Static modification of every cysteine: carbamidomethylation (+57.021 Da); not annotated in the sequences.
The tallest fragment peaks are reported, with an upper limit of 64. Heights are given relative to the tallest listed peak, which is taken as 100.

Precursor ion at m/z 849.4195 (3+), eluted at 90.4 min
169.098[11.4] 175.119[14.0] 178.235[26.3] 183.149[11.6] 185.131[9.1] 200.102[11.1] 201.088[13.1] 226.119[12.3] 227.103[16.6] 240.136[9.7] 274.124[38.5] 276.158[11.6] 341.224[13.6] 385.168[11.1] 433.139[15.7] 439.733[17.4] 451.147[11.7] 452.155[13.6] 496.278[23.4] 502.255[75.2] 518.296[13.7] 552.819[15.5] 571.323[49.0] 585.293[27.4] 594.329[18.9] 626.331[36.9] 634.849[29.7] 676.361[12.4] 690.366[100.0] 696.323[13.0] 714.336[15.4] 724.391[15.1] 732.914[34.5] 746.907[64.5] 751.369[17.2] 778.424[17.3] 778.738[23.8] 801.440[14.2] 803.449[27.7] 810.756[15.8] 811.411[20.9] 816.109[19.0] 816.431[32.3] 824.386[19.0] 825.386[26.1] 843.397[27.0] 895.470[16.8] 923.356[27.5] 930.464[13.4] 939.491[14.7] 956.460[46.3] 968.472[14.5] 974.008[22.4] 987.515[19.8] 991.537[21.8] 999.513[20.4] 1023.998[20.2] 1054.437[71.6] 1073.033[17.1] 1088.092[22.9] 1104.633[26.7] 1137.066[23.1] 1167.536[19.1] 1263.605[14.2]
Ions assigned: 276.158 = y2, 502.255 = y4, 1054.437 = y8, 1167.536 = y9, 1073.033 = y17²⁺, 1137.066 = y18²⁺, 274.124 = b2, 439.733 = b7²⁺, 991.537 = b8, 496.278 = b8²⁺, 1104.633 = b9, 552.819 = b9²⁺, 626.331 = b10²⁺, 690.366 = b11²⁺, 746.907 = b12²⁺, 803.449 = b13²⁺, 585.293 = y5-H3PO4, 714.336 = y6-H3PO4, 923.356 = y7-H2O, 956.460 = y8-H3PO4, 1088.092 = y18-H3PO4²⁺, 974.008 = b16-H3PO4²⁺, 227.103 = int(PE)
What it could be:
  ICKPLHELIM[Oxidation]QLLEET[Phospho]PEEK (0.99)
Molecular formula: C108H181N26O38PS2
Explained intensity: 51%
Protein match: Platelet-activating factor acetylhydrolase IB subunit alpha2 (Pafah1b2, Q61206)
Location: 205-224
Protein's organism: Mus musculus

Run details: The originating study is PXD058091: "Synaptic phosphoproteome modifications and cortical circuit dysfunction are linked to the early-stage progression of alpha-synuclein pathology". Species of origin: Mus musculus. Sample conditions: strain: C57; material: sensorimotor cortex homogenate; treatment: alpha-synuclein preformed fibrils; time: 3 months post-injection; extract: phosphopeptide enrichment (PolyMAC). Protein cleavage by trypsin. Acquisition: HCD on Orbitrap Fusion Lumos.